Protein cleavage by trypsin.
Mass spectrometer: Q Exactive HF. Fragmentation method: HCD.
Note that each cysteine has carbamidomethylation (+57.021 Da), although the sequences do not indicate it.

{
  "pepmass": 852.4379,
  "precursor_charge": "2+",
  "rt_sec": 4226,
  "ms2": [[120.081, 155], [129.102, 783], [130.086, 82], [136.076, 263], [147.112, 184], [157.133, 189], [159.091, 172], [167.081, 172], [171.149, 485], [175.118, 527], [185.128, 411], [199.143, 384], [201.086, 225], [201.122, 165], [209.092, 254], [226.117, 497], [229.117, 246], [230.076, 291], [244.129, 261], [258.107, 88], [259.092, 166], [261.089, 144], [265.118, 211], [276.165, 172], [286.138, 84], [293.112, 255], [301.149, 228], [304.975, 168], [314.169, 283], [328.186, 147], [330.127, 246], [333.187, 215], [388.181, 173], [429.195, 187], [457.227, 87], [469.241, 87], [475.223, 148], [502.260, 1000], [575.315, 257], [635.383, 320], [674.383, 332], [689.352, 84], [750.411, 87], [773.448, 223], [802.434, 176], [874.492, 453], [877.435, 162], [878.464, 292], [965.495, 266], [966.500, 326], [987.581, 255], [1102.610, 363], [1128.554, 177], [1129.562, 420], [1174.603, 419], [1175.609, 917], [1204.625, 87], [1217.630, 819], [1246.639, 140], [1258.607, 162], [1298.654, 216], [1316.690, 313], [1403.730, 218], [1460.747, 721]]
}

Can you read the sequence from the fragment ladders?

Given a precursor m/z of 852.4379 and a charge of 2+, the neutral mass equals 1702.861 Da.

y ions, from the C-terminus, starting at water plus a proton (19.018):
y1 175.118: +156.100 = R
y3 333.187: +158.069 = possibly A + S, or G + T
y5 575.315: +242.128 = possibly E + L/I, or K + N
y6 674.383: +99.068 = V
y7 773.448: +99.065 = V
y8 874.492: +101.044 = T
y9 987.581: +113.089 = L/I
y10 1102.610: +115.029 = D
y11 1217.630: +115.020 = D
y12 1316.690: +99.060 = V
y13 1403.730: +87.040 = S
y14 1460.747: +57.017 = G
Taking the last y ion from MH+ leaves 243.12 = possibly D + K, or R + S

In the b series, reading runs from the N-terminus and begins at a proton (1.007):
b2 244.129: +243.122 = possibly D + K, or R + S
b3 301.149: +57.020 = G
b4 388.181: +87.032 = S
b? 1129.562: +741.381 = unidentified residues

The steps fix {243.122}GSVDDLTVV{242.128}{158.069}R, where a mass stands for residues that they leave open. I and L are not distinguished.

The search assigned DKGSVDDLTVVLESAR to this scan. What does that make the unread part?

243.122: DK, 243.122 by calculation
242.128: LE, 242.127 by calculation
158.069: SA, 158.069 by calculation
The whole peptide comes to 1702.874 Da, against 1702.861 measured.

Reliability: 99%
Peak identities: 175.12 [y1] | 226.12 [b2-H2O] | 244.13 [b2] | 301.15 [b3] | 330.13 [internal VDD] | 333.19 [y3] | 388.18 [b4] | 469.24 [b5-H2O] | 575.32 [y5] | 674.38 [y6] | 773.45 [y7] | 874.49 [y8] | 987.58 [y9] | 1102.61 [y10] | 1129.56 [b11] | 1217.63 [y11] | 1316.69 [y12] | 1403.73 [y13] | 1460.75 [y14]